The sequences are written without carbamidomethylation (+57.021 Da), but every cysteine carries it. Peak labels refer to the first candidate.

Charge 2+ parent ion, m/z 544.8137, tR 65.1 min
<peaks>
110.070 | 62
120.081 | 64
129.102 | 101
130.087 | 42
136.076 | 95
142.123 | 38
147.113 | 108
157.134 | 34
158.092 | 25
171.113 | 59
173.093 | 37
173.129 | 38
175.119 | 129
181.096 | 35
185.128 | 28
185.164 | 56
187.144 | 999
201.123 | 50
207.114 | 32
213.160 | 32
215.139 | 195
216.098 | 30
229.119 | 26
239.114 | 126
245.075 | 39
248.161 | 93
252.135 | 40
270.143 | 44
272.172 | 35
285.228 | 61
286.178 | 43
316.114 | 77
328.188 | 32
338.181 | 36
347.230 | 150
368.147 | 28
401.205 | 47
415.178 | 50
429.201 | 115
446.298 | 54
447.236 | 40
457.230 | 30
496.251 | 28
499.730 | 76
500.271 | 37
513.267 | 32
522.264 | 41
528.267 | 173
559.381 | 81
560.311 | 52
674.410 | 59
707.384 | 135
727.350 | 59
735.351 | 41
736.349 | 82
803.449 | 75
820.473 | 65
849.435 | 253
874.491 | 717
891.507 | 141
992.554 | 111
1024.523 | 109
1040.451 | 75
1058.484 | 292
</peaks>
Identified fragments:
* 147.113 = y1
* 248.161 = y2
* 347.230 = y3
* 446.298 = y4
* 559.381 = y5
* 674.410 = y6
* 803.449 = y7
* 874.491 = y8
* 215.139 = b2
* 286.178 = b3
* 129.102 = y1-H2O
* 130.087 = y1-NH3
* 187.144 = a2
* 157.134 = internal-IA-CO
* 173.129 = internal-VT-CO
* 185.128 = internal-IA
* 185.164 = internal-LV-CO
* 201.123 = internal-VT
* 213.160 = internal-LV
* 229.119 = internal-DL
* 245.075 = internal-ED
* 316.114 = internal-AED
* 328.188 = internal-DLV
* 429.201 = internal-IAED
* 457.230 = internal-EDLV
Match: TIAEDLVVTK
Probability: 0.99
Error: +0.3 ppm | Share of listed intensity explained: 53% | Observed mass: 1087.613 Da | Residues whose order the peaks leave open: T1-I2

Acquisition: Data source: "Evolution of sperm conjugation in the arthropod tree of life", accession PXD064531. Recorded for this sample: organism: Cuerna striata; material: spermatostyles (pooled from several males); extract: SDS-PAGE gel slice, in-gel tryptic digest; fraction: gel slice 3. Digest: trypsin. Spectrometer: Orbitrap Fusion Lumos.